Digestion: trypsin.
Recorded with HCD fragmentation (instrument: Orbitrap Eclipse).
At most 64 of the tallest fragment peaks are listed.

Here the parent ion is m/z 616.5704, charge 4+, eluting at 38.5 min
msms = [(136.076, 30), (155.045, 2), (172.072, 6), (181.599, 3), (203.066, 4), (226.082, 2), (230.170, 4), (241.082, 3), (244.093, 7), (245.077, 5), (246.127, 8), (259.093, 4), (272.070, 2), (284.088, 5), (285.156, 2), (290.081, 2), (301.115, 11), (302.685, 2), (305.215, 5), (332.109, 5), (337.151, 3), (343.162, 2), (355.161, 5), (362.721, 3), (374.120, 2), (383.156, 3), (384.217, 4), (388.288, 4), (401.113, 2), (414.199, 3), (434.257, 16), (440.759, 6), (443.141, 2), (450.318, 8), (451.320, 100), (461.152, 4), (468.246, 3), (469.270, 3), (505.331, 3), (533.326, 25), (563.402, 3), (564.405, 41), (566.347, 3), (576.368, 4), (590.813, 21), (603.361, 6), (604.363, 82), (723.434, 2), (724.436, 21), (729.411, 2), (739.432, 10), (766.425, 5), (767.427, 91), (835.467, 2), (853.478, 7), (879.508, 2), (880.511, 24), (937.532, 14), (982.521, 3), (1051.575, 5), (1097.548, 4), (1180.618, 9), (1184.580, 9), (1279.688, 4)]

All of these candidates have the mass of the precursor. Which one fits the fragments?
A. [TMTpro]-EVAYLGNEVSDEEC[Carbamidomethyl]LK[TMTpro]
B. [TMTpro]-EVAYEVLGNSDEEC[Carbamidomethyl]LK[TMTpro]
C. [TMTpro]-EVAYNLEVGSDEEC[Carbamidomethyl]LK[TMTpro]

Answer: A

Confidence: confident, 99%
Peak annotations:
451.320: y1 +K[TMTpro]
564.405: y2 +L
724.436: y3 +C[Carbamidomethyl]
362.721: y3²⁺
853.478: y4 +E
982.521: y5 +E
1097.548: y6 +D
1184.580: y7 +S
434.257: b1 +[TMTpro]-E
533.326: b2 +V
604.363: b3 +A
767.427: b4 +Y
880.511: b5 +L
937.532: b6 +G
1051.575: b7 +N
1180.618: b8 +E
1279.688: b9 +V
835.467: y4-H2O
505.331: a2
576.368: a3
739.432: a4
172.072: internal GN
203.066: internal SD
226.082: internal NE-H2O
241.082: internal EE-H2O
244.093: internal NE
245.077: internal DE
259.093: internal EE
272.070: internal EC[Carbamidomethyl]-H2O
285.156: internal LGN
290.081: internal EC[Carbamidomethyl]
301.115: internal GNE
332.109: internal SDE
343.162: internal NEV
374.120: internal DEE
414.199: internal LGNE
461.152: internal SDEE
136.076: imm Y
305.215: intact tag